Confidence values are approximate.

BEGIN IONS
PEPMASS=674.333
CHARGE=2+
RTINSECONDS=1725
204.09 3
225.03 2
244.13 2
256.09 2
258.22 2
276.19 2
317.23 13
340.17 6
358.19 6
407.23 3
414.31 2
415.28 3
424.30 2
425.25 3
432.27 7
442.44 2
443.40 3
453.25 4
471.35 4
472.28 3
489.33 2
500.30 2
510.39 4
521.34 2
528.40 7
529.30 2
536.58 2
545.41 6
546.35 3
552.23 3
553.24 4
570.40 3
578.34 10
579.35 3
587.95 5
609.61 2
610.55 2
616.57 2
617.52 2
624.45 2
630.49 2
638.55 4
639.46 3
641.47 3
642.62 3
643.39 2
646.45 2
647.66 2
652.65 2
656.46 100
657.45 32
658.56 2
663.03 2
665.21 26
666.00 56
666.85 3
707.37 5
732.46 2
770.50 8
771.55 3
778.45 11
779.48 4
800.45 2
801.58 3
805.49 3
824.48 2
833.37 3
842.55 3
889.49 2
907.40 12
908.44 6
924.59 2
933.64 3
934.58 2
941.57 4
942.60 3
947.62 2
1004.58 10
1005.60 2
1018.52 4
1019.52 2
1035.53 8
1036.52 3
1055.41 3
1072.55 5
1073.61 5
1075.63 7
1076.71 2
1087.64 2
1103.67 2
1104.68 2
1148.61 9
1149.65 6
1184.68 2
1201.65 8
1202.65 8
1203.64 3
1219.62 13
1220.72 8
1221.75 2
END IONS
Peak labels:
276.19	y2
407.23	y3
521.34	y4
578.34	y5
707.37	y6
778.45	y7
907.40	y8
1035.53	y9
1148.61	y10
1219.62	y11
570.40	b5
641.47	b6
770.50	b7
941.57	b9
1072.55	b10
1201.65	b11
258.22	y2-H2O
889.49	y8-H2O
1018.52	y9-NH3
424.30	b4-NH3
624.45	b6-NH3
1184.68	b11-NH3
665.21	parent-H2O(2+)
579.35	y5 isotope
771.55	b7 isotope
779.48	y7 isotope
908.44	y8 isotope
942.60	b9 isotope
1019.52	y9-NH3 isotope
1036.52	y9 isotope
1149.65	y10 isotope
1220.72	y11 isotope
Best hit: KALQEAEGNMEK
Est. probability: 0.99
Alternative assignments: none
Formula: C55H94N16O21S; Intensity explained: 31%; Cleavages seen: 11 of 11; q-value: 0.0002; From protein: Elongation factor Ts (tsf, Q185S9); Taxon: Clostridioides difficile; Order not shown by the fragments: none

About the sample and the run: Species sampled: Clostridioides difficile 630. Experimental condition: strain: 630Δerm; material: cells; extract: cytosolic protein fraction; medium: brain heart infusion (BHI) complex medium; time: late exponential phase; internal standard: 15N-labelled cells grown on 15N-CDCM. Cleaved with trypsin. Precursors were fragmented using CID; instrument: LTQ Orbitrap Velos. Low-resolution MS/MS; allow 0.5 m/z on fragment masses.